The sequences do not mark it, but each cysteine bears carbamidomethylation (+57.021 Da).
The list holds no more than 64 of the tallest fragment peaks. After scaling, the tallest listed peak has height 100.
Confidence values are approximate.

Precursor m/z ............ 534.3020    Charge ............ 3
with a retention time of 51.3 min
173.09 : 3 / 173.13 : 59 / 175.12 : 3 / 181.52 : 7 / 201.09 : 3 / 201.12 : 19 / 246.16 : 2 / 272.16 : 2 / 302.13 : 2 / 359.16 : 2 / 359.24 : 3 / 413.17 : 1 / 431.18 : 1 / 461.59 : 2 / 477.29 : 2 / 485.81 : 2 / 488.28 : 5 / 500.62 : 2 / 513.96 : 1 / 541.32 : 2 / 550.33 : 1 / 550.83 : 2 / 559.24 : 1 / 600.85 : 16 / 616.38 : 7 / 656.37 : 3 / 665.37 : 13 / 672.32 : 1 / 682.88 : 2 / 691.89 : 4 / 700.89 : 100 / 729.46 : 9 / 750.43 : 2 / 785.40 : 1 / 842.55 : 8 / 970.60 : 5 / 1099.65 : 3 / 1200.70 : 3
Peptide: TVAETEQLLKEIAR
Conf.: 99%
Alternatives: -
Molecular formula: C69H121N19O24; Monoisotopic mass: 1599.8832 Da; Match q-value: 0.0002; Organism: Chlamydomonas reinhardtii; Precursor neutral mass: 1599.884 Da
Explained peaks:
175.12: y1 +R
246.16: y2 +A
359.24: y3 +I
488.28: y4 +E
616.38: y5 +K
729.46: y6 +L
842.55: y7 +L
970.60: y8 +Q
485.81: y8++
1099.65: y9 +E
550.33: y9++
1200.70: y10 +T
600.85: y10++
665.37: y11++ +E
700.89: y12++ +A
750.43: y13++ +V
500.62: y13+++
201.12: b2 +TV
272.16: b3 +A
477.29: y8-NH3++
541.32: y9-H2O++
656.37: y11-H2O++
691.89: y12-H2O++
173.13: a2
173.09: int(AE-CO)
201.09: int(AE)
302.13: int(AET)
359.16: int(TEQ)
431.18: int(AETE)
550.83: y9++ iso1

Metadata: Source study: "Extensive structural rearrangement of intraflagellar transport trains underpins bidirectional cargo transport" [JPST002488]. Species sampled: Chlamydomonas reinhardtii. The sample: strain: CC-4422 (dhc1b-3, mt+); genotype: dhc1b-3 temperature-sensitive dynein-2 heavy chain mutant; material: cilia; treatment: 34 °C for 10 hours, in situ DSSO cross-linking; medium: Tris-acetate-phosphate (TAP); extract: DSSO cross-linked peptides, size exclusion chromatography fraction; fraction: SEC C4. Enzyme: trypsin. The measurements were made on Orbitrap Eclipse.